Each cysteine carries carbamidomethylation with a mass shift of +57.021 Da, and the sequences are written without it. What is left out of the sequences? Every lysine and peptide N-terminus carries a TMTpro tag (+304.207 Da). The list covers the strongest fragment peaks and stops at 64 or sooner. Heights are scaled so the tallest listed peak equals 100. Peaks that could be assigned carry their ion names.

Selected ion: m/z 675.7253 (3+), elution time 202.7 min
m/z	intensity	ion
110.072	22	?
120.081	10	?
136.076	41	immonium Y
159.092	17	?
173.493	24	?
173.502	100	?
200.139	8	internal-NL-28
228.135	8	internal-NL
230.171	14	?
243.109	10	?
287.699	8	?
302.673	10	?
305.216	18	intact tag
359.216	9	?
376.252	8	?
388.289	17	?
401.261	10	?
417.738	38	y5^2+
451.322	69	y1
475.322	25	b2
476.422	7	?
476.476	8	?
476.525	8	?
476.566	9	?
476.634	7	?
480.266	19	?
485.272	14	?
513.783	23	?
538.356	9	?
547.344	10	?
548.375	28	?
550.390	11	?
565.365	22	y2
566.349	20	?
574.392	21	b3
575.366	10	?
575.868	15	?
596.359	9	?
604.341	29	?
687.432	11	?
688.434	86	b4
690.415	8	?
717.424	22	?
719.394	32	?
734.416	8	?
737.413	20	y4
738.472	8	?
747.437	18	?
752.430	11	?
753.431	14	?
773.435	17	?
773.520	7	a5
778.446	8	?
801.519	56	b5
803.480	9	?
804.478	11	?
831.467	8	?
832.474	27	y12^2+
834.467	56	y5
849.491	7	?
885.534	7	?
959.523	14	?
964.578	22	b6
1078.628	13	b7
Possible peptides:
1) GLVNLYNLPGDNK (prob. 0.99)
Elemental formula: C79[13C]14H151N19[15N]4O26 | Calculated mass: 2024.1552 Da | Mass error: -0.5 ppm | Intensity explained: 43% | Bond coverage: 11 of 12 | Protein's organism: Mus musculus | Stretches of unproven order: G10-D11

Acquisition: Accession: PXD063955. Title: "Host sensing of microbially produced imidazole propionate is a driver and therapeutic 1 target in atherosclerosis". Biological source: Mus musculus. Proteolytic enzyme: trypsin. Acquisition: HCD on Orbitrap Fusion.